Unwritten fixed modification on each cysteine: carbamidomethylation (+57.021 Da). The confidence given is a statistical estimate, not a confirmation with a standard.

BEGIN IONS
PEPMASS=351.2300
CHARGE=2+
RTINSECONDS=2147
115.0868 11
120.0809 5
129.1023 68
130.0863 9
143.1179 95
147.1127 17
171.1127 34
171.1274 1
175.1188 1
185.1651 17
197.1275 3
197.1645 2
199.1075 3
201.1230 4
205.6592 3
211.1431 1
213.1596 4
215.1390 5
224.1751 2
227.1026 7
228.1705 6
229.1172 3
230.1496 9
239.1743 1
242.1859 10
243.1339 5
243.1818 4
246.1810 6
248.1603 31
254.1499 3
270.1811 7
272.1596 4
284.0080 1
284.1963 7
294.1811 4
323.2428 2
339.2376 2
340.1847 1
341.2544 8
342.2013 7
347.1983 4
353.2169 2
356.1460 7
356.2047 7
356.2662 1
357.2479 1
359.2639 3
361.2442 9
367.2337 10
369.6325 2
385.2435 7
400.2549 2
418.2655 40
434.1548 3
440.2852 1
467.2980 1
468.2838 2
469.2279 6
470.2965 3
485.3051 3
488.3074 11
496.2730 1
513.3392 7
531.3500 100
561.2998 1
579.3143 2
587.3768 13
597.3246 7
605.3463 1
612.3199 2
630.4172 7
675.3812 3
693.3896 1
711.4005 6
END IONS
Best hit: AVLGLTK (prob. 45%); else AVIGLTK (prob. 45%)
These differ only by I and L, which have the same mass.
Measured neutral mass: 700.445 Da
What each peak is (best match):
147.1127 → y1
248.1603 → y2
361.2442 → y3
418.2655 → y4
531.3500 → y5
630.4172 → y6
171.1127 → b2
284.1963 → b3
129.1023 → y1-H2O
130.0863 → y1-NH3
230.1496 → y2-H2O
400.2549 → y4-H2O
201.1230 → y4-NH3^2
513.3392 → y5-H2O
143.1179 → a2
185.1651 → int(VL-CO)
197.1275 → int(LT-H2O)
213.1596 → int(VL)
215.1390 → int(LT)
254.1499 → int(GLT-H2O)
270.1811 → int(VLG)
272.1596 → int(GLT)
385.2435 → int(LGLT)

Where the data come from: Sampled organism(s): Homo sapiens. The proteins were cleaved with trypsin. Spectra were acquired by HCD fragmentation.